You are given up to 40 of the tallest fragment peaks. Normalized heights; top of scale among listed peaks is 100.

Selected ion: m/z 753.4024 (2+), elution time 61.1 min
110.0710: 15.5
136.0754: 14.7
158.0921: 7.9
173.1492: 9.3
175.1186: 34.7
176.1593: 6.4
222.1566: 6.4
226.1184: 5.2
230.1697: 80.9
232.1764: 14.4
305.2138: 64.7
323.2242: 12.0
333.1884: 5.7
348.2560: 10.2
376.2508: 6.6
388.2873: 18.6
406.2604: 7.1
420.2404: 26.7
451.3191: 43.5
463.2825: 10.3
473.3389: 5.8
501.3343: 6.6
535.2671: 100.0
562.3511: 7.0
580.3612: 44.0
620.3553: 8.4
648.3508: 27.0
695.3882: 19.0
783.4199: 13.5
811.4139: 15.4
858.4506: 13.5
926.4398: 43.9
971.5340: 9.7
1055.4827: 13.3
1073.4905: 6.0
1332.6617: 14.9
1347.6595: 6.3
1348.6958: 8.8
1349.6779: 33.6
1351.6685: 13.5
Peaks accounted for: 136.0754 = imm(Y), 305.2138 = intact tag, 420.2404 = b1, 451.3191 = y1, 535.2671 = b2, 562.3511 = y2-H2O, 580.3612 = y2, 620.3553 = a3, 648.3508 = b3, 695.3882 = y3, 783.4199 = a4, 811.4139 = b4, 858.4506 = y4, 926.4398 = b5, 971.5340 = y5, 1055.4827 = b6
Interpretation: [TMTpro]-DDLYDEK[TMTpro] 99%
PTMs: a TMTpro tag on the N-terminus and a TMTpro tag on K7
Chemical formula: C54[13C]14H106N10[15N]4O23
Monoisotopic mass: 1504.7906 Da
Share of listed intensity explained: 57%
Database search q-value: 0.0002
Protein: Pre-rRNA-processing protein TSR1 homolog (Tsr1, Q5SWD9)
Location: 455-461
Taxon: Mus musculus
Measured neutral mass: 1504.790 Da

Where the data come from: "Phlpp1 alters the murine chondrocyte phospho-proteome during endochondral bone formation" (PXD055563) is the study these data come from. Source organism: Mus musculus. The sample: material: chondrocytes; extract: total protein (unenriched); fraction: 01. The proteins underwent trypsin digestion. MS/MS acquired on Orbitrap Fusion Lumos.